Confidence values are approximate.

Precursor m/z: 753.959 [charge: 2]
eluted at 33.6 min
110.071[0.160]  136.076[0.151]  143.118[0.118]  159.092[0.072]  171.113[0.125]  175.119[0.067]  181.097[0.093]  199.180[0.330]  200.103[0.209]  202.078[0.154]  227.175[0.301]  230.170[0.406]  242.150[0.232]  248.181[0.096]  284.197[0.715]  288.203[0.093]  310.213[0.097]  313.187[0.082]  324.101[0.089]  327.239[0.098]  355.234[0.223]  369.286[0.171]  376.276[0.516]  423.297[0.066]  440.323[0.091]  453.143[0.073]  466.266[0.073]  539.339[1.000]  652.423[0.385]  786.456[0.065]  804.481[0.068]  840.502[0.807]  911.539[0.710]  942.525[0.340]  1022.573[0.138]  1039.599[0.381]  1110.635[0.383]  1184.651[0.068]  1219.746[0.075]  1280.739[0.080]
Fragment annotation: 376.276 (y1), 539.339 (y2), 652.423 (y3), 840.502 (y5), 911.539 (y6), 1039.599 (y7), 1110.635 (y8), 1280.739 (y10), 227.175 (b2), 284.197 (b3), 1022.573 (y7-NH3), 199.180 (a2), 143.118 (int(LG-CO)), 171.113 (int(LG)), 200.103 (int(AQ)), 242.150 (int(GLA)), 313.187 (int(LAQ)), 355.234 (int(LGLA)), 136.076 (Imm-Y), 230.170 (cleaved tag)
Possible peptides:
* LLGLAQASTIYK(tmt) (prob. 99%)
PTMs: a TMT 6/10/11-plex tag on K12; Chemical formula: C67[13C]4H120N15[15N]O19; Monoisotopic mass: 1505.9020 Da; Matched intensity: 78%; Neutral mass: 1505.903 Da; Order taken from the database: S8-T9

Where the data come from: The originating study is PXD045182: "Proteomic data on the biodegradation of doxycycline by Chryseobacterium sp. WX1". Source species: Chryseobacterium sp. P567. Sample conditions: strain: WX1; material: cells; time: 24 h; medium: doxycycline degradation medium. The proteins had been digested by trypsin. The instrument was Orbitrap Exploris 480, and the fragmentation method was HCD.